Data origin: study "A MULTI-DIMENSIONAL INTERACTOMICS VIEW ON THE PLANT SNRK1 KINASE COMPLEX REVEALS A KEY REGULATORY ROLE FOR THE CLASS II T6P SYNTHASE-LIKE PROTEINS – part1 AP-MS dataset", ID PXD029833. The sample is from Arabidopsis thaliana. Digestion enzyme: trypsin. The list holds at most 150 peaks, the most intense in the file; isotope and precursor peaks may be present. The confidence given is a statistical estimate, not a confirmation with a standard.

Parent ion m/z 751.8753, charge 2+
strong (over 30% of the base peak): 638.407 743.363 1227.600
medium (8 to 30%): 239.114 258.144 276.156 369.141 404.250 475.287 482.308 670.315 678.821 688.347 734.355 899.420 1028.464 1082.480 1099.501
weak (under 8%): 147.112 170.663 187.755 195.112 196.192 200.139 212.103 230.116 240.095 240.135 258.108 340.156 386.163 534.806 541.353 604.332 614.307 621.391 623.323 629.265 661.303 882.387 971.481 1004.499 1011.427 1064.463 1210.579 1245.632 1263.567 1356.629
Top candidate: QEQIERDEAKEK
Reliability: high, 99%
Formula: C61H103N19O25
Explained intensity: 70%
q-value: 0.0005
Species: Arabidopsis thaliana
Precursor neutral mass: 1501.736 Da
Peak identities: y1 at 147.11; AK internal at 200.14; a2 at 230.12; b2-H2O at 240.10; b2 at 258.11; y2-H2O at 258.14; y2 at 276.16; b3-NH3 at 369.14; b3 at 386.16; y3 at 404.25; y4 at 475.29; y5 at 604.33; b10++ at 614.31; y10++ at 623.32; b11-NH3++ at 670.32; b11++ at 678.82; p-NH3++ at 743.36; b7-NH3 at 882.39; b7 at 899.42; y8 at 1004.50; b8-NH3 at 1011.43; b8 at 1028.46; b9-NH3 at 1082.48; b9 at 1099.50; b10-NH3 at 1210.58; b10 at 1227.60; y10 at 1245.63; b11 at 1356.63